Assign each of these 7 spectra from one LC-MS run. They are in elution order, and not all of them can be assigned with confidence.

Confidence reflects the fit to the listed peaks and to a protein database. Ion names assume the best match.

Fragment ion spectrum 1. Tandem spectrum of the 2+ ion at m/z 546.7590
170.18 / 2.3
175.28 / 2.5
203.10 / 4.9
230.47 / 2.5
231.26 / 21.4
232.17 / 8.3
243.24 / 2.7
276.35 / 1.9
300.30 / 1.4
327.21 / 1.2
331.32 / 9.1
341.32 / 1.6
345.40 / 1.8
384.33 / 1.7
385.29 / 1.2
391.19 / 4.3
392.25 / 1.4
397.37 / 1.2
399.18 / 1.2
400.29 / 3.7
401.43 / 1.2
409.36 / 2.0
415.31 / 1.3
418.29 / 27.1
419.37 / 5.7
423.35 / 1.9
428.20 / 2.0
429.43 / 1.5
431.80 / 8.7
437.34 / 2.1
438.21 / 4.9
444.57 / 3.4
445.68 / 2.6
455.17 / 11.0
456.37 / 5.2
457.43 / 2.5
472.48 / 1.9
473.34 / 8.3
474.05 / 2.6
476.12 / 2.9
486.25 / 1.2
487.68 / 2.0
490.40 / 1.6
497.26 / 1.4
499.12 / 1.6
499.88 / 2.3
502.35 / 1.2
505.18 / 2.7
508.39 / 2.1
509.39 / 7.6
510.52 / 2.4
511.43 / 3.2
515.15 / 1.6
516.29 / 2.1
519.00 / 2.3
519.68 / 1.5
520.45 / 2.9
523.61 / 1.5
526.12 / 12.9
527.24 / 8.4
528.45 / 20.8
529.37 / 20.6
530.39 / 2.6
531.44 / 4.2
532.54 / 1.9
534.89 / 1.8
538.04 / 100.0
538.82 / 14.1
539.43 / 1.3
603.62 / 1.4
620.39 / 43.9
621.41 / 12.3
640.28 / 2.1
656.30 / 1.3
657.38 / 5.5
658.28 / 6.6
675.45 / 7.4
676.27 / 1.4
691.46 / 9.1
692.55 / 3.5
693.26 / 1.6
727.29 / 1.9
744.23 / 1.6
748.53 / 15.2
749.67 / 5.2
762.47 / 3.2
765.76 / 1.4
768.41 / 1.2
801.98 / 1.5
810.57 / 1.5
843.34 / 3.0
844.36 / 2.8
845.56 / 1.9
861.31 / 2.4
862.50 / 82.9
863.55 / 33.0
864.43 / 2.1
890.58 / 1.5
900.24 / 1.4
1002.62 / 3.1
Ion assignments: 175.28: y1 +R, 331.32: y3 +VG, 418.29: y4 +S, 620.39: y6 +AM, 691.46: y7 +A, 748.53: y8 +G, 862.50: y9 +N, 431.80: y9++, 231.26: b2 +TQ[Deamidated], 473.34: b5 +NGA, 675.45: b7 +AM, 762.47: b8 +S, 400.29: y4-H2O, 531.44: y5-H2O, 455.17: b5-H2O, 657.38: b7-H2O, 658.28: b7-NH3, 516.29: a6, 538.04: precursor-H2O++, 401.43: y4-H2O iso1, 419.37: y4 iso1, 532.54: y5-H2O iso1, 621.41: y6 iso1, 676.27: b7 iso1, 692.55: y7 iso1, 749.67: y8 iso1, 863.55: y9 iso1
Peptide matches:
* TQ[Deamidated]NGAAMSVGR, probability 0.95
Molecular formula: C42H73N15O17S
Precursor error: +0.4 ppm
Bonds covered: 7 of 10

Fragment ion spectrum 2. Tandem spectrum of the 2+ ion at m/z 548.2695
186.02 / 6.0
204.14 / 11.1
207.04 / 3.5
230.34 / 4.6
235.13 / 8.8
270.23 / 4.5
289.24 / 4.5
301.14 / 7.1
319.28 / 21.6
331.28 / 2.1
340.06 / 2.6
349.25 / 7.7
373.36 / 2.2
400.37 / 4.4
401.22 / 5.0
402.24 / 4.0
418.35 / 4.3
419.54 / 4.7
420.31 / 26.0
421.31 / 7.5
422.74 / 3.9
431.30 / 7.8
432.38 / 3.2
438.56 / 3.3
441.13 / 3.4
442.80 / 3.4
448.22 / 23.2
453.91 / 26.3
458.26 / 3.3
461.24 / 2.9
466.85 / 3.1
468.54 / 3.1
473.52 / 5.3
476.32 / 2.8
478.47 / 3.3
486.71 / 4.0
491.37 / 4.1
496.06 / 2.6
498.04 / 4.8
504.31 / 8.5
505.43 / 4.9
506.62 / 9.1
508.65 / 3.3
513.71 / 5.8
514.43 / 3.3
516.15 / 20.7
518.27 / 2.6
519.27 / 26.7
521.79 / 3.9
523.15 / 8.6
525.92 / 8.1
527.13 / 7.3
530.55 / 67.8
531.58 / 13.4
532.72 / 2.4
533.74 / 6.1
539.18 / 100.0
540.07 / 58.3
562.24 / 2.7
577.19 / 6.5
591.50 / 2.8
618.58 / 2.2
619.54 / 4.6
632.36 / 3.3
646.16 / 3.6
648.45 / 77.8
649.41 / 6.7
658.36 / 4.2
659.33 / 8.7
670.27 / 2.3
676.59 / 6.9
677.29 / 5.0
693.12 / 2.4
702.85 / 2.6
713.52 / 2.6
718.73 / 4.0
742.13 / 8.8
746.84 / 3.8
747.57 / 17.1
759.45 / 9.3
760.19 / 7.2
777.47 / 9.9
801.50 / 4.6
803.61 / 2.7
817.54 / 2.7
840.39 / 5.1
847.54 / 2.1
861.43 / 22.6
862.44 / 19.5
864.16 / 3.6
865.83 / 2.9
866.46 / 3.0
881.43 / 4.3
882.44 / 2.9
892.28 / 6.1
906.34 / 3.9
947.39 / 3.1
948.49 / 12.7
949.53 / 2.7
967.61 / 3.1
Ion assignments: 204.14: y2 +GK, 319.28: y3 +N[Deamidated], 420.31: y4 +T, 519.27: y5 +V, 648.45: y6 +E, 747.57: y7 +V, 861.43: y8 +N, 948.49: y9 +S, 235.13: b2 +FS, 349.25: b3 +N, 448.22: b4 +V, 577.19: b5 +E, 777.47: b7 +VT, 301.14: y3-H2O, 658.36: b6-H2O, 659.33: b6-NH3, 759.45: b7-H2O, 539.18: precursor-H2O++, 421.31: y4 iso1, 649.41: y6 iso1
Peptide matches:
* FSNVEVTN[Deamidated]GK, probability 0.99
Molecular formula: C47H74N12O18
Precursor error: +0.0 ppm
Bonds covered: 8 of 9

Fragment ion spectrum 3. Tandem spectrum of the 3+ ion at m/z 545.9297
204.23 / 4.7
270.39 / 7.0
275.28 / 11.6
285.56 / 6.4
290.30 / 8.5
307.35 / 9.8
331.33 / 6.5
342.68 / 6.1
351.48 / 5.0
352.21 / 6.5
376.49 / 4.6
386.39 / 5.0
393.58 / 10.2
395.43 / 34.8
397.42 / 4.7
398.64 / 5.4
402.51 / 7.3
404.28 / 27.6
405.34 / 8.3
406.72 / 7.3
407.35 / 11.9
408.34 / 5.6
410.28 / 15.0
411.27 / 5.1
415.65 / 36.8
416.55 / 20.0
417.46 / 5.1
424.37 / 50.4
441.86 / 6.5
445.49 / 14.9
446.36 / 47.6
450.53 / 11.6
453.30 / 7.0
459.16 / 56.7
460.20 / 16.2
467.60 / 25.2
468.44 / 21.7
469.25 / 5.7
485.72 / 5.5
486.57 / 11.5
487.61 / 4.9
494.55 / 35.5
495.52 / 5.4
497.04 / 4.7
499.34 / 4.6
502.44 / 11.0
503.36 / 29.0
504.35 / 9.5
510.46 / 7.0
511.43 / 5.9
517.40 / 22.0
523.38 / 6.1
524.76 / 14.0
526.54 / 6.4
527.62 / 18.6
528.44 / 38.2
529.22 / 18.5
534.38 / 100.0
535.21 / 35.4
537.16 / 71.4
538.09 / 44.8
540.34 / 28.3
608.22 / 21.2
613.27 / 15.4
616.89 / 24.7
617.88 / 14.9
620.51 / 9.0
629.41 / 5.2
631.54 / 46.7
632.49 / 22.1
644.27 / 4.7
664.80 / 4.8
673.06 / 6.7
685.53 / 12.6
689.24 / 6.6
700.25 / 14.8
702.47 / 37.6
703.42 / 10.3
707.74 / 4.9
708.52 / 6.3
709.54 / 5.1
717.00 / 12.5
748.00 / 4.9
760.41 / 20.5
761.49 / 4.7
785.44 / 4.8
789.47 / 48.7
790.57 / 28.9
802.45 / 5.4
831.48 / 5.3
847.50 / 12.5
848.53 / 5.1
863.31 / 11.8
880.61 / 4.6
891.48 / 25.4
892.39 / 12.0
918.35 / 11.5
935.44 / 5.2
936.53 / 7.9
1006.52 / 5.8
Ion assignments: 204.23: y2 +GK, 275.28: y3 +A, 404.28: y4 +E, 517.40: y5 +L, 631.54: y6 +N, 702.47: y7 +A, 789.47: y8 +S, 395.43: y8++, 936.53: y9 +F, 526.54: y10++ +N[Deamidated], 700.25: b6, 847.50: b7 +F, 424.37: b7++, 503.36: b9++ +SA, 616.89: b11++ +NL, 717.00: b13++ +EA, 499.34: y5-H2O, 540.34: precursor-H2O+++, 405.34: y4 iso1, 632.49: y6 iso1, 703.42: y7 iso1, 790.57: y8 iso1, 848.53: b7 iso1
Peptide matches:
* ARDNQN[Deamidated]FSANLEAGK, probability 0.45
* ARDN[Deamidated]QNFSANLEAGK, probability 0.30
* ARDNQ[Deamidated]NFSANLEAGK, probability 0.20

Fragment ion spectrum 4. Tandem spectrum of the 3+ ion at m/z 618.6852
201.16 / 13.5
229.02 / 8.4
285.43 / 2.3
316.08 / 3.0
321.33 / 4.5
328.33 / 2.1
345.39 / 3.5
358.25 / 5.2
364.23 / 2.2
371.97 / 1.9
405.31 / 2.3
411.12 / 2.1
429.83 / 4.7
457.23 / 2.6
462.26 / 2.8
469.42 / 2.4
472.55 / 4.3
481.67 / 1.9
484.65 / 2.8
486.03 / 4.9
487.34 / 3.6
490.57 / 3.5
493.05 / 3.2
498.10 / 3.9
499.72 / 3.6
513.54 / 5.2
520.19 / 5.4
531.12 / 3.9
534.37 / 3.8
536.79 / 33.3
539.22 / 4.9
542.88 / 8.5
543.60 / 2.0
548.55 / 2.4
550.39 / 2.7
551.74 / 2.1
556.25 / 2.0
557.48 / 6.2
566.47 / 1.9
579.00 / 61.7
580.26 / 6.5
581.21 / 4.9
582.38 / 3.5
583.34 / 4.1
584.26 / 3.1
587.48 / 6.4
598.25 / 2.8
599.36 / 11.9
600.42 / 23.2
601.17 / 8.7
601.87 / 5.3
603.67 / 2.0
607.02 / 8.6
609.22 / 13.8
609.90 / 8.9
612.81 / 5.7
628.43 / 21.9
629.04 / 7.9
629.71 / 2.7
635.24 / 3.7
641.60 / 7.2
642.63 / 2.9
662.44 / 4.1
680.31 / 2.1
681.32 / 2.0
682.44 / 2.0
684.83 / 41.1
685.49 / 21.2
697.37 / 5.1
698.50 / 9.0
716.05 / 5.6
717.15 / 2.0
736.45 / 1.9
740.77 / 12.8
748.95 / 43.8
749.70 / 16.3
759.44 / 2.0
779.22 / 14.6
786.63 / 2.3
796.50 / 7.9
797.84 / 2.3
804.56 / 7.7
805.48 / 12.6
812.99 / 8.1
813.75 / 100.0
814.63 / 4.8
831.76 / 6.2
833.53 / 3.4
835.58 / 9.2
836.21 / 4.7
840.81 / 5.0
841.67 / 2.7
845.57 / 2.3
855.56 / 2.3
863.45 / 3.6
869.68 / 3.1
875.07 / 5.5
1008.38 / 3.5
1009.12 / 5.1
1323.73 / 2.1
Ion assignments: 513.54: y4, 641.60: y5 +K, 579.00: y10++, 628.43: y11++ +V, 684.83: y12++ +I, 748.95: y13++ +Q, 813.75: y14++ +E, 542.88: y14+++, 229.02: b2 +DL, 358.25: b3 +E, 599.36: b5 +QI, 698.50: b6 +V, 536.79: y14-H2O+++, 201.16: a2, 642.63: y5 iso1
Peptide matches:
* DLEQIVGLQ[Deamidated]TDKPLKR, probability 0.60
* other, probability 0.40

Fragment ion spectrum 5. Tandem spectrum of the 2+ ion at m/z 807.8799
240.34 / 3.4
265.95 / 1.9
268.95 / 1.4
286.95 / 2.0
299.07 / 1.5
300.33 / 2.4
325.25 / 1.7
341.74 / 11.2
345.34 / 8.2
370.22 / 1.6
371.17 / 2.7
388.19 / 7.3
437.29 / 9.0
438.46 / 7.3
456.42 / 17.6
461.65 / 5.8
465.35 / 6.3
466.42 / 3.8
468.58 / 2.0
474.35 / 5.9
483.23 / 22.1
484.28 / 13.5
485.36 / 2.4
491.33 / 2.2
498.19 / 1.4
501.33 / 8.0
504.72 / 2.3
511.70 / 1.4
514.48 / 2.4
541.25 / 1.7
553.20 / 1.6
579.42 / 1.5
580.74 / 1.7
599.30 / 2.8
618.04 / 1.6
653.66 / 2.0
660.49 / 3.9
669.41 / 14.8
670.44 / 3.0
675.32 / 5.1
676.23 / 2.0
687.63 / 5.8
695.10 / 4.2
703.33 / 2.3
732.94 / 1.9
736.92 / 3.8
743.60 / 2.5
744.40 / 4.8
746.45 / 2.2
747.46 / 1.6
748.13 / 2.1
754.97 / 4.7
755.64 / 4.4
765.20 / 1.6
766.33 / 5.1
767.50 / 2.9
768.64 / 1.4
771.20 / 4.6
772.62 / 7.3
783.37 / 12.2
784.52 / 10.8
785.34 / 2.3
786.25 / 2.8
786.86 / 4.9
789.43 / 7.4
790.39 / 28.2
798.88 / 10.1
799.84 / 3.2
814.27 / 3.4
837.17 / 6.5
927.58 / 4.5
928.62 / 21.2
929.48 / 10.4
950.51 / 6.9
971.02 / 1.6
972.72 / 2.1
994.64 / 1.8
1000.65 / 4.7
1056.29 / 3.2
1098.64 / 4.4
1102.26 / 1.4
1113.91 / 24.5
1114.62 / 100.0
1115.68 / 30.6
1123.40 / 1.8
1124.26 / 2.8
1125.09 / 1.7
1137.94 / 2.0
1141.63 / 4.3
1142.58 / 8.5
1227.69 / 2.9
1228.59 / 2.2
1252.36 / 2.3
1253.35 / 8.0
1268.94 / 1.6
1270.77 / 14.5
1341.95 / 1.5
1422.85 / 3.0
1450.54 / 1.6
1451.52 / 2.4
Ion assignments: 345.34: y3 +PTK, 474.35: y4 +Q[Deamidated], 660.49: y5 +W, 928.62: y8 +NPG, 1114.62: y9 +W, 1227.69: y10 +I, 388.19: b4, 501.33: b5 +I, 1141.63: b10, 1270.77: b11 +Q[Deamidated], 370.22: b4-H2O, 371.17: b4-NH3, 483.23: b5-H2O, 669.41: b6-H2O, 783.37: b7-H2O, 927.58: a9, 798.88: precursor-H2O++, 929.48: y8 iso1, 1115.68: y9 iso1, 1228.59: y10 iso1
Peptide matches:
* DGNTIWNPGWQ[Deamidated]PTK, probability 0.98
Molecular formula: C73H103N19O23
Precursor error: -1.3 ppm
Bonds covered: 6 of 13

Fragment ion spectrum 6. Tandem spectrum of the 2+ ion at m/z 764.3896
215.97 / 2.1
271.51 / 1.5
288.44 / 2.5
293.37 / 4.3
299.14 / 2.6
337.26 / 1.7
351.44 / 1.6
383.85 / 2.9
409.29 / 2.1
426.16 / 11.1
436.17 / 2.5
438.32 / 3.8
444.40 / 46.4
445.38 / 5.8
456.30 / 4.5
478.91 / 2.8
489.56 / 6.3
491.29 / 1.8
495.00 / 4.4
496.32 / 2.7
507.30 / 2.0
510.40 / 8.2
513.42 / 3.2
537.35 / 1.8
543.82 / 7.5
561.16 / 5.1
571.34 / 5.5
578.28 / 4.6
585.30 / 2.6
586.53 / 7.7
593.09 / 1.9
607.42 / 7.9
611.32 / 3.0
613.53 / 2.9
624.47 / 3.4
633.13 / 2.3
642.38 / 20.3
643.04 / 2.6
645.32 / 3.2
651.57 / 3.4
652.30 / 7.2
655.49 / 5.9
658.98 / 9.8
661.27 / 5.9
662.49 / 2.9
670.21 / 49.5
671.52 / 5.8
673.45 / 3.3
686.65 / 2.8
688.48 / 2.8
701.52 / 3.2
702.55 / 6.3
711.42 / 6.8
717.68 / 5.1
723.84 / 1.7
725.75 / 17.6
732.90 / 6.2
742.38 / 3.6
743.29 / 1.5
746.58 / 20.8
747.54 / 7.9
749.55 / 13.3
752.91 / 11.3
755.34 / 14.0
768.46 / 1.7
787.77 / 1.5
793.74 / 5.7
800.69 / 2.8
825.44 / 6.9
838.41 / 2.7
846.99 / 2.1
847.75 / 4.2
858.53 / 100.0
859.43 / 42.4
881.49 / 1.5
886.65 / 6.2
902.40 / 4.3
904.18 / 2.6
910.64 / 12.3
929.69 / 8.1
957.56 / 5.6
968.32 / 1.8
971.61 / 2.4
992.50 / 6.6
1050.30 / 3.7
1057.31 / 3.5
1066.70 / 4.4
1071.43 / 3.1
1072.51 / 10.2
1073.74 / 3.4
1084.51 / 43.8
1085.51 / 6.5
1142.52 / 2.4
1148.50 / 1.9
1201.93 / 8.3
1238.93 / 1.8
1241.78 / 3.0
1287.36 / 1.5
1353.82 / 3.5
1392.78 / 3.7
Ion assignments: 444.40: y4, 858.53: y8, 957.56: y9 +V, 1072.51: y10 +N[Deamidated], 1201.93: y11 +E, 456.30: b3 +YYE, 571.34: b4 +N[Deamidated], 670.21: b5 +V, 838.41: b7 +PA, 1084.51: b9 +FV, 426.16: y4-H2O, 673.45: y6-NH3, 438.32: b3-H2O, 652.30: b5-H2O, 749.55: b6-H2O, 299.14: a2, 642.38: a5, 755.34: precursor-H2O++, 445.38: y4 iso1, 859.43: y8 iso1, 1085.51: b9 iso1
Peptide matches:
* YYEN[Deamidated]VPAFVPLSK, probability 0.99
Molecular formula: C74H106N14O21
Precursor error: -0.7 ppm
Bonds covered: 6 of 12

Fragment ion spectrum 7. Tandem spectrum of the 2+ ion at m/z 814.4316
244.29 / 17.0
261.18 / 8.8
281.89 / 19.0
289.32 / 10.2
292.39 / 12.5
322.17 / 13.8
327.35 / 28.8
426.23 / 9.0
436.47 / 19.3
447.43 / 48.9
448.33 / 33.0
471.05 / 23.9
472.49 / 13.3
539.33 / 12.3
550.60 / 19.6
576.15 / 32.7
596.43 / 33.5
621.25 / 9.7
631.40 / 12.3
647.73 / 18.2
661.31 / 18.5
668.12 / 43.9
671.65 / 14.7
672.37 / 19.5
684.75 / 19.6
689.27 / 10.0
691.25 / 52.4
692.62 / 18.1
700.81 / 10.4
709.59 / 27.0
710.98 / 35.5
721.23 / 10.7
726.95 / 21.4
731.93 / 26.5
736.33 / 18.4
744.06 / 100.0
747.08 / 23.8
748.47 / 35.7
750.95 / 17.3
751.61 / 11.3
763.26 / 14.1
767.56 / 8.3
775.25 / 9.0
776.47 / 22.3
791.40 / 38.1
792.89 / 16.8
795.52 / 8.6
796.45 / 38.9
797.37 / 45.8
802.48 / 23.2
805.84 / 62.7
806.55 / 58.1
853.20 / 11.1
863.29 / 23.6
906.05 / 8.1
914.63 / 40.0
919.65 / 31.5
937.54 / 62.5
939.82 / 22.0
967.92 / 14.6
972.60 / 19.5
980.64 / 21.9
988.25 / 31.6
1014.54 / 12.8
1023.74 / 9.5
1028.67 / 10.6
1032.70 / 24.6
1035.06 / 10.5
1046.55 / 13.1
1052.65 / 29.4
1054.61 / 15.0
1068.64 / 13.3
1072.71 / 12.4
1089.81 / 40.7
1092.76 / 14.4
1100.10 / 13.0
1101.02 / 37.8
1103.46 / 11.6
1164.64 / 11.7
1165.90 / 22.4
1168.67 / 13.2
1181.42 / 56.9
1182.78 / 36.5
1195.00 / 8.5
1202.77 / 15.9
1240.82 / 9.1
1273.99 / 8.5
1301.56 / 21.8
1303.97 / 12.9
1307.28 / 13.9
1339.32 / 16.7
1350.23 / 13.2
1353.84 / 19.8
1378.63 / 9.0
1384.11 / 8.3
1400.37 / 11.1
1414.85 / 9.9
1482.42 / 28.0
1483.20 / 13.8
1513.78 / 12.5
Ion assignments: 447.43: y4, 576.15: y5 +E, 691.25: y6 +D, 1032.70: y9 +LVQ[Deamidated], 1089.81: y10 +G, 1202.77: y11 +L, 1301.56: y12 +V, 1414.85: y13 +I, 1513.78: y14 +V, 327.35: b3 +NVI, 426.23: b4 +V, 539.33: b5 +L, 596.43: b6 +G, 709.59: b7 +L, 937.54: b9 +VQ[Deamidated], 1052.65: b10 +D, 1353.84: b13 +EN[Deamidated]G, 1014.54: y9-H2O, 1164.64: b11-NH3, 919.65: y8 or b9-H2O, 805.84: precursor-H2O++
Peptide matches:
* NVIVLGLVQ[Deamidated]DEN[Deamidated]GQK, probability 0.75
* NVIVLGLVQ[Deamidated]DENGQ[Deamidated]K, probability 0.20

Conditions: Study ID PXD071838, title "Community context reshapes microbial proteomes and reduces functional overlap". Seven gut bacterial species were grown in YCFA medium with wheat straw fiber or fructose as single cultures, pairwise cultures and four-member consortia to test how community partners reshape each species' proteome. Cell pellets and culture supernatants were profiled by GeLC-MS/MS or fractionated shotgun proteomics. Protease: trypsin. Precursor fragmentation: CID. The fragment scans are low resolution (about ±0.5 m/z).